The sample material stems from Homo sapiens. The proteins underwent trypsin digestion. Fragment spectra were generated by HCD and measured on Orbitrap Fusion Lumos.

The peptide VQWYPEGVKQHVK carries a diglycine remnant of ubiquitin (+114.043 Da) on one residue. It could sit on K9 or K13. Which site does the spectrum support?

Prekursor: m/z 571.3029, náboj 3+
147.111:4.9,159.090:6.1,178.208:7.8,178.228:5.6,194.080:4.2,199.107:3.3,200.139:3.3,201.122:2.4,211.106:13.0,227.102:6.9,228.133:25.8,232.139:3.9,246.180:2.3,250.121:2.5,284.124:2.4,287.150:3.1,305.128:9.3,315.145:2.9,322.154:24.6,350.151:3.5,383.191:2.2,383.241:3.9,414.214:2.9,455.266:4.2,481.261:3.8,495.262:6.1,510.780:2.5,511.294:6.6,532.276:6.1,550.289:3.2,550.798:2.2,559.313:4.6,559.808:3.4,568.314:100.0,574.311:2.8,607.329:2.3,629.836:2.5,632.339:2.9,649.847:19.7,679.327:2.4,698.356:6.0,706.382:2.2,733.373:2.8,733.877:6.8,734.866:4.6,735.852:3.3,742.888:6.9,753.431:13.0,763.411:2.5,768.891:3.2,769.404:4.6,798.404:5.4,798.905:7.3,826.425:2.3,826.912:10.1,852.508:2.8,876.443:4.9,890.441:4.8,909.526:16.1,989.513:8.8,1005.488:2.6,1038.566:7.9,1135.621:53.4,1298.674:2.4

ion(s): y(1) at 147.111, y(3) at 383.241 and y(4) at 511.294 | fits: K9 | does not fit: K13. The position is K9, as in VQWYPEGVK(gg)QHVK.

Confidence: 0.99
Peak assignments:
568.31 → y(9)^2
1135.62 → y(9)
228.13 → b(2)
322.15 → internal-WY-CO
649.85 → y(10)^2
909.53 → y(7)
753.43 → y(5)
211.11 → b(2)-NH3
1038.57 → y(8)
798.91 → y(12)-NH3^2 M+1
742.89 → y(11)^2
227.10 → internal-PE
733.88 → b(11)^2
511.29 → y(4)
159.09 → imm W
798.40 → y(12)-NH3^2
147.11 → y(1)
559.31 → y(9)-H2O^2
455.27 → y(7)^2
383.24 → y(3)
350.15 → internal-WY
559.81 → y(9)-NH3^2
199.11 → internal-PE-CO
200.14 → a(2)
287.15 → internal-QW-CO
414.21 → b(3)
315.15 → internal-QW
852.51 → y(6)
510.78 → y(8)-H2O^2
284.12 → internal-PEG
1298.67 → y(10)
607.33 → internal-VK(gg)QH
246.18 → y(2)
383.19 → internal-PEGV